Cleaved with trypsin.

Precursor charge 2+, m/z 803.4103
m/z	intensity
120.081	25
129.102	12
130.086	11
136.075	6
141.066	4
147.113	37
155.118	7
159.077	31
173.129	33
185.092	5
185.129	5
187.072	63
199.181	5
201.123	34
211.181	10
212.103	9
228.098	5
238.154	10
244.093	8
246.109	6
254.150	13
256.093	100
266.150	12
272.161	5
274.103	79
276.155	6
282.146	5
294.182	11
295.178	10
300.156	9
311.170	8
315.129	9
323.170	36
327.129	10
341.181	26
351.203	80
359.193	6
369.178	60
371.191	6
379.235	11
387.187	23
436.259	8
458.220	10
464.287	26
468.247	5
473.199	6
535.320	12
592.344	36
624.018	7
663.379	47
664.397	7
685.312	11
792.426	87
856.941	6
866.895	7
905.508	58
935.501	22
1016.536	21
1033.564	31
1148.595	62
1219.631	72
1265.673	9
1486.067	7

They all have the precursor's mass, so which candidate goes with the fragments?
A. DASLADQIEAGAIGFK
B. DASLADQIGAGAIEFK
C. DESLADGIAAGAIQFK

Option A. b and y ions matched to peaks: 16 for A, 11 for B and 4 for C.

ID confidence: 99%
Peak identities: 120.08 -> imm F | 129.10 -> y1-H2O | 130.09 -> y1-NH3 | 147.11 -> y1 | 159.08 -> a2 | 173.13 -> int SL-CO | 185.13 -> int LA | 187.07 -> b2 | 201.12 -> int SL | 244.09 -> int DQ | 246.11 -> a3 | 254.15 -> int ASL-H2O | 256.09 -> b3-H2O | 272.16 -> int ASL | 274.10 -> b3 | 294.18 -> y2 | 300.16 -> int LAD | 315.13 -> int ADQ | 351.20 -> y3 | 359.19 -> a4 | 369.18 -> b4-H2O | 371.19 -> int QIE | 387.19 -> b4 | 458.22 -> b5 | 464.29 -> y4 | 535.32 -> y5 | 592.34 -> y6 | 663.38 -> y7 | 792.43 -> y8 | 905.51 -> y9 | 1016.54 -> y10-NH3 | 1033.56 -> y10 | 1148.60 -> y11 | 1219.63 -> y12